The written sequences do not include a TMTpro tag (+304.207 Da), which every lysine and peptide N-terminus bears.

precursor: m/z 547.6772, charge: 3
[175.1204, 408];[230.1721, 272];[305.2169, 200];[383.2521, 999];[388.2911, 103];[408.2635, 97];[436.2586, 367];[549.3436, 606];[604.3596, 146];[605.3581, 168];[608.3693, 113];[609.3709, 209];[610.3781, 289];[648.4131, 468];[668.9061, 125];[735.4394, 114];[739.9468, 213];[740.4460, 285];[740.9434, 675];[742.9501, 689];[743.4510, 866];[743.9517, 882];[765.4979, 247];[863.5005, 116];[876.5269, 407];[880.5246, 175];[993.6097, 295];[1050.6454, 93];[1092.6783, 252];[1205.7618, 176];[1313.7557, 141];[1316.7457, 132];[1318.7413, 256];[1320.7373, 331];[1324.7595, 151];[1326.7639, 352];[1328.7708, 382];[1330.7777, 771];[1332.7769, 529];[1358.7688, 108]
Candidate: MLVIDASKR, 0.99
Formula: C60[13C]14H131N15[15N]4O19S; Theoretical neutral mass: 1639.9940 Da; Intensity explained: 36%; Bonds covered: 6 of 8; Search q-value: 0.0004; Species: Mus musculus; Neutral mass: 1640.010 Da; Order not fixed by the main ion series: A6-K8
Ions assigned: 175.12 (y1) | 305.22 (cleaved tag) | 383.25 (y4++) | 408.26 (a1) | 436.26 (b1) | 549.34 (b2) | 648.41 (b3) | 765.50 (y4) | 863.50 (y5-NH3) | 876.53 (b5) | 880.52 (y5) | 993.61 (y6) | 1092.68 (y7) | 1205.76 (y8)

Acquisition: Taxonomy: Mus musculus. The study examines how protein solubility changes in mouse neocortex during aging, profiling the insoluble proteome (insolubilome) as a readout of proteostasis. Neocortex tissue fractions from mice of different ages were labelled with 18-plex TMT, pooled and fractionated, so every run contains all conditions. The sample: run type: fraction series; material: neocortex; fraction: basic pH fraction 30. Proteins were subjected to digestion with trypsin. Instrument = Orbitrap Exploris 480; fragmentation = HCD.